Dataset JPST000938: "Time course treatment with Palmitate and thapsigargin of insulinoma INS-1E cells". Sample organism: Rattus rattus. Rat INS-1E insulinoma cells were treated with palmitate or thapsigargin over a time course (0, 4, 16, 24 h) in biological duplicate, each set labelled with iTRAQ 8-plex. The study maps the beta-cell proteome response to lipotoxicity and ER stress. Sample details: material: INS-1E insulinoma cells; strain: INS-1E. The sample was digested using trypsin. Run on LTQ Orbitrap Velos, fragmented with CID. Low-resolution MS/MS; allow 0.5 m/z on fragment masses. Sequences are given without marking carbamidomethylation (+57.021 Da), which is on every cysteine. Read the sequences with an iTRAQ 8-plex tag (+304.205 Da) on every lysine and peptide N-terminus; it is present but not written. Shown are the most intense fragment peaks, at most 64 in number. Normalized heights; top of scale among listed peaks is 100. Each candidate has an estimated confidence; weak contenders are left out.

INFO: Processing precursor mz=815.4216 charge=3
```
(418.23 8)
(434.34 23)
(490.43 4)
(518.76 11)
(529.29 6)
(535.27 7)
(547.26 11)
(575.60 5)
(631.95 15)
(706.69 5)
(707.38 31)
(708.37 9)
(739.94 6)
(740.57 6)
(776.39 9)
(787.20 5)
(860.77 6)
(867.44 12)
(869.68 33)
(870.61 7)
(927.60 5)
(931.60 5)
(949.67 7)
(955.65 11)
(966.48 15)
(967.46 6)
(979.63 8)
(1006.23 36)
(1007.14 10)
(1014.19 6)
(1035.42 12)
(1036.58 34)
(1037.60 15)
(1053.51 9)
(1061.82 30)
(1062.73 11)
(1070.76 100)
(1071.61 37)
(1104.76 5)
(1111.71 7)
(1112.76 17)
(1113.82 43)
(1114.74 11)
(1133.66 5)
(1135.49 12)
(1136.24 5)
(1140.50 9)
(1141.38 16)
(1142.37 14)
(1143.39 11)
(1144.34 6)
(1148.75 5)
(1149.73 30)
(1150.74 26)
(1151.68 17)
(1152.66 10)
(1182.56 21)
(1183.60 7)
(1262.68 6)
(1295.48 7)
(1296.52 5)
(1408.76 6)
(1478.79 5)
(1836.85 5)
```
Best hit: ETGDCVSELLGKENER (almost certain, 99%)
Modifications: only the fixed ones
Monoisotopic mass: 2443.2474 Da
Mass error: -1.8 ppm
Cleavages seen: 14 of 15
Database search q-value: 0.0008
Neutral mass: 2443.243 Da
Stretches of unproven order: G3-D4
Matched peaks: 418.23 [y3], 547.26 [y4], 979.63 [y5], 490.43 [y5++], 1036.58 [y6], 518.76 [y6++], 1149.73 [y7], 575.60 [y7++], 1262.68 [y8], 631.95 [y8++], 1478.79 [y10], 739.94 [y10++], 869.68 [y12++], 955.65 [y14++], 1006.23 [y15++], 434.34 [b1], 535.27 [b2], 707.38 [b4], 867.44 [b5], 966.48 [b6], 1053.51 [b7], 1182.56 [b8], 1408.76 [b10], 949.67 [b12++], 1014.19 [b13++], 1070.76 [b14++], 1135.49 [b15++], 529.29 [y4-H2O], 1035.42 [b7-H2O], 708.37 [b4 isotope], 967.46 [b6 isotope], 1037.60 [y6 isotope], 1150.74 [y7 isotope], 1183.60 [b8 isotope]